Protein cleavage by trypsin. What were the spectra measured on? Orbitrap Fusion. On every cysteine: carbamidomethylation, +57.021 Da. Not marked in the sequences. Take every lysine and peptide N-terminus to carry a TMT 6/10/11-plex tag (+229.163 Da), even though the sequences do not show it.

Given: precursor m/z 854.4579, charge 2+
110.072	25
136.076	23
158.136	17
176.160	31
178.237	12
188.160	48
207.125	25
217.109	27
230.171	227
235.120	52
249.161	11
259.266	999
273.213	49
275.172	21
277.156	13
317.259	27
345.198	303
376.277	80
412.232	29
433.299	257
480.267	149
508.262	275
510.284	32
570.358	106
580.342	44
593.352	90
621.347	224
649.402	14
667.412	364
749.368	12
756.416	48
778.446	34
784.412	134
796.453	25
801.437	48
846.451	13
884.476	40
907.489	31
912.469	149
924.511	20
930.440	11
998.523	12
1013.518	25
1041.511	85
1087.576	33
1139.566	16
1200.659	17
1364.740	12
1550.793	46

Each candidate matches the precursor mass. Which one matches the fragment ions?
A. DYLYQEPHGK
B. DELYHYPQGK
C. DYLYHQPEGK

A, namely DYLYQEPHGK. Matched b and y ions stand at 14 for A, 3 for B and 9 for C.

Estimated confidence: 99%
Labelled peaks: imm(H) at 110.072, imm(Y) at 136.076, internal PH-CO at 207.125, whole tag at 230.171, internal PH at 235.120, internal YL-CO at 249.161, internal YL at 277.156, b1+ at 345.198, y1+ at 376.277, y2+ at 433.299, a2+ at 480.267, b2+ at 508.262, y3+ at 570.358, a3+ at 593.352, b3+ at 621.347, y4-H2O+ at 649.402, y4+ at 667.412, a4+ at 756.416, y5-H2O+ at 778.446, b4+ at 784.412, y5+ at 796.453, a5+ at 884.476, y6-NH3+ at 907.489, b5+ at 912.469, y6+ at 924.511, a6+ at 1013.518, b6+ at 1041.511, y7+ at 1087.576, y8+ at 1200.659